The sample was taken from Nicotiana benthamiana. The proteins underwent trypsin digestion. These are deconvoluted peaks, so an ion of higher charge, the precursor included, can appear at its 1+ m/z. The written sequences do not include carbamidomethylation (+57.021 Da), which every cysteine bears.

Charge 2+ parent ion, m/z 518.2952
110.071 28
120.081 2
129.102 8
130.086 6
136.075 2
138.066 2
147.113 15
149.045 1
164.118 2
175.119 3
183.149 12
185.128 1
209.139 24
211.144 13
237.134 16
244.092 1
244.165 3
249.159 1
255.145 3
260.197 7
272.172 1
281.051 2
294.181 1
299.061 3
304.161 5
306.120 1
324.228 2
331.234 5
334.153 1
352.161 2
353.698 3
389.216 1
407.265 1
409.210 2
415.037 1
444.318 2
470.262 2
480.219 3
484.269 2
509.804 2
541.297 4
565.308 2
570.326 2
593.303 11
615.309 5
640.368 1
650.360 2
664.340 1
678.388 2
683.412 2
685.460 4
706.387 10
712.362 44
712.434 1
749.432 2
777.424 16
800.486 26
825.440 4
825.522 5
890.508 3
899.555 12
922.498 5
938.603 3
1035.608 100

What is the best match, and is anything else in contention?
IPLPPVDER
Chance of being right: 99%
Alternatives: none found

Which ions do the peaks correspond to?
175.119  y1
183.149  a2
211.144  b2
294.181  internal PPV
304.161  y2
324.228  b3
407.265  internal LPPV
409.210  internal PPVD
615.309  y5
712.362  y6
825.440  y7
922.498  y8

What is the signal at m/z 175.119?
The ion y1 gives the peak at m/z 175.119; it corresponds to the last residue (R), charge 1+.